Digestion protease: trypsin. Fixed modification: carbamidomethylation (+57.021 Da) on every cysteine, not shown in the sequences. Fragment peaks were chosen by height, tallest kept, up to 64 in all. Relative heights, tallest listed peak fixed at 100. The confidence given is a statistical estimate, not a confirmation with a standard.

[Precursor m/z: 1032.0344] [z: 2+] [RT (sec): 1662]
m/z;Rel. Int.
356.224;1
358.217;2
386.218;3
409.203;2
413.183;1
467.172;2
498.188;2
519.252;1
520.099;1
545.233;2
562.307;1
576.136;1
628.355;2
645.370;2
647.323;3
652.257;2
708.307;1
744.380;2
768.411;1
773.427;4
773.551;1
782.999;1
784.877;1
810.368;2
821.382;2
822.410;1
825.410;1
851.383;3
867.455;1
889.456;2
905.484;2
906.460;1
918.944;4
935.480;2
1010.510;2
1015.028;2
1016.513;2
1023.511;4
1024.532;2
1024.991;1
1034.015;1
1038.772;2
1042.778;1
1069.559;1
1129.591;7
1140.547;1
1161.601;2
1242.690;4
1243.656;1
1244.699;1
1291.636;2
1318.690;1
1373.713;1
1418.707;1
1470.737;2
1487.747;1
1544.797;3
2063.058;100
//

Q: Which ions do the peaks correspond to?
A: prec = 2063.06, y9 = 1129.59, y15 2+ = 918.94, y10 = 1242.69, y6 = 773.43, prec-NH3 2+ = 1023.51, y13 = 1544.80, b7 = 821.38, b9-NH3 = 1016.51, y5 = 645.37, y12 2+ = 744.38, y12-NH3 = 1470.74, b10 = 1161.60, b3 = 356.22, y12 = 1487.75, b12 = 1418.71, y11 = 1373.71

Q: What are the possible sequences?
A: LLEYGNMLVQEQENVKR
Probability correct: 99%
Lower-ranked matches: -

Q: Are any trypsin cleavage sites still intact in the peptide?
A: 1 altogether: after K16.

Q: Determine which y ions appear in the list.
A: y5, y6, y9, y10, y11, y12, y13 and y15.

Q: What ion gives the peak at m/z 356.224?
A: Peak at m/z 356.224, assigned b3: the first 3 residues (LLE), charge 1+.